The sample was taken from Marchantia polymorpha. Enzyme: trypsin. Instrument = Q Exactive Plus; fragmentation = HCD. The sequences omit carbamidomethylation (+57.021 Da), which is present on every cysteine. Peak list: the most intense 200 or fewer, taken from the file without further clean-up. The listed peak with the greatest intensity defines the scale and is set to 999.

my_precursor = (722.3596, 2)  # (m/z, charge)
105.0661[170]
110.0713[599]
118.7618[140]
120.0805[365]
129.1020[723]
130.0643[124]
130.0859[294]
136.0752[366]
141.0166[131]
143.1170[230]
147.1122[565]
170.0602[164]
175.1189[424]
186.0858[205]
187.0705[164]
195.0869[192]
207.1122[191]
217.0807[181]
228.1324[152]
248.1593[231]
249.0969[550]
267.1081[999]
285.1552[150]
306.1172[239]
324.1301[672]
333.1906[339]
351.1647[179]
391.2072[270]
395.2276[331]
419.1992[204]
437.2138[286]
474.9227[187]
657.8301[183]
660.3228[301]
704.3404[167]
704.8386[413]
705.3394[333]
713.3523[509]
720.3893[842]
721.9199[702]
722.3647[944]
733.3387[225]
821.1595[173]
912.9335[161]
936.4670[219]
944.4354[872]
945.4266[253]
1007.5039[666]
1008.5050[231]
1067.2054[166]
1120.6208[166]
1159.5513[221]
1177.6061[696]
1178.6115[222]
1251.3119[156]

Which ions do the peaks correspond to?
{"147.1122": "y1 +K", "248.1593": "y2 +T", "395.2276": "y3 +F", "720.3893": "y6 +PEV", "936.4670": "y8 +TD", "1007.5039": "y9 +A", "1177.6061": "y11 +GI", "657.8301": "y12^2 +H", "267.1081": "b2 +EH", "324.1301": "b3 +G", "437.2138": "b4 +I", "129.1020": "y1-18", "130.0859": "y1-17", "249.0969": "b2-18", "306.1172": "b3-18", "419.1992": "b4-18", "713.3523": "precursor-18^2", "195.0869": "internal HG", "217.0807": "internal TD", "110.0713": "imm(H)", "120.0805": "imm(F)", "1008.5050": "y9 M+1", "1178.6115": "y11 M+1"}

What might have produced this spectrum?
* EHGIATDPEVFTK (0.99)

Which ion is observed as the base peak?
The m/z 267.1081 peak is b2, meaning the first 2 residues (EH), charge 1+.